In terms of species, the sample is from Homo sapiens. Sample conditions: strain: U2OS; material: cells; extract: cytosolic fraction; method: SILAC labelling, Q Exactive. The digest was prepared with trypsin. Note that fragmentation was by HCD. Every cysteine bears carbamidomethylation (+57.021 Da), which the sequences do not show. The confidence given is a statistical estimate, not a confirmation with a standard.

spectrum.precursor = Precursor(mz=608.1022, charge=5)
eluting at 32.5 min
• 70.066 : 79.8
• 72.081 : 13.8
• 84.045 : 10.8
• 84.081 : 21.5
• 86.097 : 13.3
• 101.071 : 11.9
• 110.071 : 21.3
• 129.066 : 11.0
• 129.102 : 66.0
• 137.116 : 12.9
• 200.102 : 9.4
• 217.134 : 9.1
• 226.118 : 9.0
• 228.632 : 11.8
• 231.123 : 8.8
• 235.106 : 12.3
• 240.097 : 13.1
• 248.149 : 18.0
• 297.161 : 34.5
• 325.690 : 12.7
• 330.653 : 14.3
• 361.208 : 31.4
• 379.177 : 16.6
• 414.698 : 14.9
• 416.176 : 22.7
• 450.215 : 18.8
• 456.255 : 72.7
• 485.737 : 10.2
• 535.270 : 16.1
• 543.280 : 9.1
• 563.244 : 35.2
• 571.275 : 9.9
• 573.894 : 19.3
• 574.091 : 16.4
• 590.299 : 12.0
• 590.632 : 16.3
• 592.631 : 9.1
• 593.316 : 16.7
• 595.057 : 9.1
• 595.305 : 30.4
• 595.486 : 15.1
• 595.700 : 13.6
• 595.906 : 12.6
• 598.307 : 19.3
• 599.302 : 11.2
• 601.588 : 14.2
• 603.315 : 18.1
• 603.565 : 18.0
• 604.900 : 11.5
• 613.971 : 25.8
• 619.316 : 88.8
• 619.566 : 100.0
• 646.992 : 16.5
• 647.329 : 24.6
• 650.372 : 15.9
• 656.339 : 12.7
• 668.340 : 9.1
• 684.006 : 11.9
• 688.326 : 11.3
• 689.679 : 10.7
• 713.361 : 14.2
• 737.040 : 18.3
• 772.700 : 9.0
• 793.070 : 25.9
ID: GDKDFPPAAAQVAHQKPHASM(ox)DKHPSPR
Probability correct: 99%
Elemental formula: C131H202N42O40S
Calculated mass: 3035.4784 Da
Error: -1.3 ppm
Share of listed intensity explained: 54%
Bond coverage: 16 of 27
Protein: Death-associated protein 1 (DAP, P51397)
Observed mass: 3035.475 Da
Order taken from the database: G1-D4, H14-K16, P17-H18, S20-D22, P25-R28
What each peak is:
  70.066 Imm-P
  72.081 Imm-V
  84.045 Imm-Q-NH3
  84.081 Imm-K-NH3
  101.071 Imm-Q
  110.071 Imm-H
  200.102 internal AQ
  228.632 y4²⁺
  297.161 y5²⁺
  330.653 b6²⁺
  361.208 y6²⁺
  379.177 b7²⁺
  414.698 b8²⁺
  416.176 b4
  450.215 b9²⁺
  456.255 y4
  485.737 b10²⁺
  563.244 b5
  571.275 y10²⁺
  590.299 y15³⁺
  590.632 y15³⁺ isotope
  593.316 y5
  595.305 p-CH4SO⁵⁺
  599.302 b12²⁺
  613.971 y16³⁺
  646.992 y17³⁺
  647.329 y17³⁺ isotope
  656.339 b19³⁺
  688.326 y12²⁺
  689.679 y18³⁺
  713.361 y19³⁺
  737.040 y20³⁺
  772.700 b22³⁺
  793.070 y22³⁺